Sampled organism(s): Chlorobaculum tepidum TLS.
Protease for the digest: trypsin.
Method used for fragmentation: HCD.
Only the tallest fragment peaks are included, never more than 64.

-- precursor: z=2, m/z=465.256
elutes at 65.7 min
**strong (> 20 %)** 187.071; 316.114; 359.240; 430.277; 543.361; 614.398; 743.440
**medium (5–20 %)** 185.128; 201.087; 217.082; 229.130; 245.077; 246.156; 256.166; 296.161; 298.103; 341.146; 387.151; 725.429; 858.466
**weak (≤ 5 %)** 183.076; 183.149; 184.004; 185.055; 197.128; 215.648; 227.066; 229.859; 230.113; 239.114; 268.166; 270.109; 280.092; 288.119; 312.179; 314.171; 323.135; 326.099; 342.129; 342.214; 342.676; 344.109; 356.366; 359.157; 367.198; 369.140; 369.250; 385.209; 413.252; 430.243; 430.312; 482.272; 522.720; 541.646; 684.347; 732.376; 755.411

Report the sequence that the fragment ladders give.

For the precursor at m/z 465.256 in charge state 2+, the neutral mass is 928.497 Da.

From the C-terminus, the y series, with water plus one proton (19.018) as its origin:
y2 246.156: +227.138 = perhaps A + R, or L/I + N, or Q + V (order unknown)
y3 359.240: +113.084 = L/I
y4 430.277: +71.037 = A
y5 543.361: +113.084 = L/I
y6 614.398: +71.037 = A
y7 743.440: +129.042 = E
y8 858.466: +115.026 = D
MH+ exceeds the last y ion by 71.04, corresponding to A

We read the b series from the N-terminus, starting from a proton (1.007):
b ion 187.071: +186.064 = perhaps W, or A + D, or E + G (order unknown)
b ion 316.114: +129.043 = E
b ion 387.151: +71.037 = A

What the steps support is ADEALAL[227.138]; they leave the rest open. Read L as L or I.

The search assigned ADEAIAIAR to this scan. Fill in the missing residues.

Gap 227.138 -> AR (227.138)
Peptide mass: 928.498 Da (calculated).

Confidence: 99%
Peak annotations: 246.156 y2+; 359.240 y3+; 430.277 y4+; 543.361 y5+; 614.398 y6+; 743.440 y7+; 858.466 y8+; 187.071 b2+; 316.114 b3+; 387.151 b4+; 229.130 y2-NH3+; 342.214 y3-NH3+; 413.252 y4-NH3+; 725.429 y7-H2O+; 298.103 b3-H2O+; 369.140 b4-H2O+; 288.119 a3+; 359.157 a4+; 183.076 EA-H2O internal; 185.128 AI internal; 201.087 EA internal; 217.082 DE-CO internal; 227.066 DE-H2O internal; 245.077 DE internal; 256.166 AIA internal; 296.161 EAI-H2O internal; 314.171 EAI internal; 369.250 AIAI internal; 385.209 EAIA internal